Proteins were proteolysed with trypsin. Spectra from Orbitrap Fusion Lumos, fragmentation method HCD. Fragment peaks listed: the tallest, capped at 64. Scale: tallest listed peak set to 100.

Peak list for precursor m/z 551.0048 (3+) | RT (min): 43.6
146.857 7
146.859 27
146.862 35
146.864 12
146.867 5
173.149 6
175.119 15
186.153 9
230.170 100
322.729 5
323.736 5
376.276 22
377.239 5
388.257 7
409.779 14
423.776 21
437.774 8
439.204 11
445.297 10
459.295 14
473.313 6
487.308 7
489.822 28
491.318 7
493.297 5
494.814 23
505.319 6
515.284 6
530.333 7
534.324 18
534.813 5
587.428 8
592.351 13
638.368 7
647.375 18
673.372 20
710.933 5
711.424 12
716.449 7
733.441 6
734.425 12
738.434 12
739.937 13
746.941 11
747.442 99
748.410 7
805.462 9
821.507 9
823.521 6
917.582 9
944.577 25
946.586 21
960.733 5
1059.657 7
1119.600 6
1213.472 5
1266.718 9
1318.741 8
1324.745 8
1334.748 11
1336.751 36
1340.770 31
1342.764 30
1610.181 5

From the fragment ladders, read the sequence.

Given a precursor m/z of 551.0048 and a charge of 3+, the neutral mass equals 1649.993 Da.

y ions in order from the C-terminus, measured from water plus a proton (19.018):
y1 376.276: +357.258 = K(+229.16)
y2 505.319: +129.043 = E
y3 592.351: +87.032 = S
y5 734.425: +142.074 = a mass that would fit A + A
y6 805.462: +71.037 = A
Spacing between the final y ion and MH+: 845.54 = a gap (residues unknown)

Stepping through the b ions from the N-terminus, beginning from a proton (1.007):
b(n) 917.582: +916.575 = a gap (residues unknown)
b(n) 1059.657: +142.075 = a mass that would fit A + A
Delta mass, final b ion to full peptide (MH+ minus water): 573.33 = a gap (residues unknown)

Together the steps give [845.54 Da]A[142.075 Da]SEK[+229.1629], with each open stretch written as its mass.

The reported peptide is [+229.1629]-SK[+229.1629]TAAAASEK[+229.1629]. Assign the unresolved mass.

845.54: [+229.1629]-SK[+229.1629]TA, 845.538 by calculation
142.075: AA, 142.074 by calculation
The peptide's calculated mass is 1649.992 Da.

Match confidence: secure
Peaks accounted for: 376.28: y1 +K[+229.1629]; 505.32: y2 +E; 592.35: y3 +S; 734.43: y5 +AA; 805.46: y6 +A; 388.26: b3 2+ +[+229.1629]-SK[+229.1629]T; 423.78: b4 2+ +A; 917.58: b5 +A; 459.30: b5 2+; 494.81: b6 2+ +A; 1059.66: b7 +A; 530.33: b7 2+; 638.37: b9 2+ +SE; 487.31: y2-H2O; 230.17: intact tag